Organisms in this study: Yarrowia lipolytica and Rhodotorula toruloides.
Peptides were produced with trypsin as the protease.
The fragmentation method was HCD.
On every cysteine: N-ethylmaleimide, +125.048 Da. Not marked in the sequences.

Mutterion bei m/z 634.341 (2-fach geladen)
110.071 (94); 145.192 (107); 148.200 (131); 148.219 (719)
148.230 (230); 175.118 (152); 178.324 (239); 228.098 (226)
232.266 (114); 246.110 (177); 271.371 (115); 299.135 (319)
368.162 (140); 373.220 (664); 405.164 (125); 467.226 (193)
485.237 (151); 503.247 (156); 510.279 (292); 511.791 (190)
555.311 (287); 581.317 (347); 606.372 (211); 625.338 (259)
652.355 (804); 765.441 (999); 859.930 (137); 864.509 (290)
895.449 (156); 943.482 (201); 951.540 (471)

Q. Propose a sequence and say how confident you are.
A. TGSASVLAAHPTR [99%]

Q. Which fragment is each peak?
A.
y1 +R	175.118
y3 +PT	373.220
y4 +H	510.279
y5 +A	581.317
y6 +A	652.355
y7 +L	765.441
y8 +V	864.509
y9 +S	951.540
y10++ +A	511.791
y11++ +S	555.311
b3 +TGS	246.110
b6 +ASV	503.247
b3-H2O	228.098
b4-H2O	299.135
b6-H2O	485.237
parent-H2O++	625.338
imm. H	110.071

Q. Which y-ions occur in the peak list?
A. y1, y3, y4, y5, y6, y7, y8, y9, y10 and y11.